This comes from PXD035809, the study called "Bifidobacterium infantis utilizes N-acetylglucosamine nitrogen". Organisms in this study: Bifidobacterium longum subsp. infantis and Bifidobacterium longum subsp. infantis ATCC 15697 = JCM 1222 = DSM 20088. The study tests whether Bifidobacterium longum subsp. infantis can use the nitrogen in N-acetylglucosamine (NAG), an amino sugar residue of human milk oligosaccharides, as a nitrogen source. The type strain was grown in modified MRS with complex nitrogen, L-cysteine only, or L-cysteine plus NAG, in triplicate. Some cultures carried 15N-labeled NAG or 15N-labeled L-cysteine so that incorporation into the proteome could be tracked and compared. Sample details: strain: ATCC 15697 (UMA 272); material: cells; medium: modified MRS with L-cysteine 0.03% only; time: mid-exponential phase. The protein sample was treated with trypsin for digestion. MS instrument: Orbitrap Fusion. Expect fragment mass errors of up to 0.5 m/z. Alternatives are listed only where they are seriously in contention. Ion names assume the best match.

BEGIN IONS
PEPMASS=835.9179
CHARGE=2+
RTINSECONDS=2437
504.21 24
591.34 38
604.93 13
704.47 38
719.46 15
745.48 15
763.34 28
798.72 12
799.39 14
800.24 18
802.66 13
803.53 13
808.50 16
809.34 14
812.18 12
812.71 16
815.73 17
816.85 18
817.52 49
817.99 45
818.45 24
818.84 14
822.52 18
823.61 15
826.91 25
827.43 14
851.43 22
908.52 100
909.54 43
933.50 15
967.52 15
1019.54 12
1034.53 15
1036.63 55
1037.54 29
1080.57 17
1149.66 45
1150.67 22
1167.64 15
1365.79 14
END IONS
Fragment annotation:
504.21: b5-18 or y4
591.34: y5
704.47: y6
745.48: b7-18
763.34: b7
826.91: prec-18^2
851.43: y7
908.52: y8
909.54: y8 iso1
967.52: b9
1019.54: y9-17
1036.63: y9
1037.54: y9 iso1
1080.57: b10
1149.66: y10
1150.67: y10 iso1
1167.64: b11
1365.79: y12
ID: FSASELQGFLSDIEK
Assignment confidence: near certain
Chemical formula: C75H115N17O26 | Explained intensity: 58% | Bonds covered: 8 of 14 | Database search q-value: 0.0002 | Observed mass: 1669.821 Da | Order taken from the database: F1-A3, S4-E5, D12-K15